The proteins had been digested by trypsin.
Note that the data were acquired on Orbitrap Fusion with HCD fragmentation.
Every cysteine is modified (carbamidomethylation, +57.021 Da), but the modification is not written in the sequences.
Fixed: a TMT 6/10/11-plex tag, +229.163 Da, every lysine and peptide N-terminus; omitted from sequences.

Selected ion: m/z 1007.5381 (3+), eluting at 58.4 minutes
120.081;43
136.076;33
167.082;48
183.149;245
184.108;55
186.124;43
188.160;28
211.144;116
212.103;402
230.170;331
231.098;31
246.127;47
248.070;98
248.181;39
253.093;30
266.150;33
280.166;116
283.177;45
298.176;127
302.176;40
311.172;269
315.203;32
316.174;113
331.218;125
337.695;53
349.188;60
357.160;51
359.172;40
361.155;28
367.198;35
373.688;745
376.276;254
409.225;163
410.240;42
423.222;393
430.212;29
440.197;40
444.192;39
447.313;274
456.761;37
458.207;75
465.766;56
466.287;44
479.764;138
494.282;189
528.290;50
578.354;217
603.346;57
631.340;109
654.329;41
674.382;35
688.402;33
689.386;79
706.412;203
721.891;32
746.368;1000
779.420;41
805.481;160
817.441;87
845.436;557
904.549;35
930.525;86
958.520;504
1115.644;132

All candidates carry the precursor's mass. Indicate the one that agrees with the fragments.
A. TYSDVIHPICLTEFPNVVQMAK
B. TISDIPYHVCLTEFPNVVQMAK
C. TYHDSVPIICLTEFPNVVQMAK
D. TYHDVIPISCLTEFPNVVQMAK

The answer is TYHDVIPISCLTEFPNVVQMAK, option D.

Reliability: 99%
Marked peaks:
mz,ion
746.368,b(4)
373.688,b(4)(2+)
845.436,b(5)
958.520,b(6)
212.103,PN internal
423.222,b(5)(2+)
230.170,cleaved tag
447.313,y(2)
311.172,PNV internal
376.276,y(1)
183.149,IP-28 internal
578.354,y(3)
706.412,y(4)
494.282,b(2)
805.481,y(5)
479.764,b(6)(2+)
1115.644,y(8)
298.176,PIS internal
331.218,b(1)
280.166,PIS-18 internal
211.144,IP internal
316.174,b(3)(2+)
631.340,b(3)
248.070,SC internal
817.441,a(5)
930.525,a(6)
689.386,y(4)-17
458.207,PISC internal
603.346,a(3)
184.108,PN-28 internal
528.290,b(7)(2+)
466.287,a(2)
120.081,imm. F
410.240,PNVV internal
359.172,FPN internal
904.549,y(6)
688.402,y(4)-18
136.076,imm. Y
231.098,TE internal
253.093,HD internal
430.212,VQMA internal
361.155,ISC internal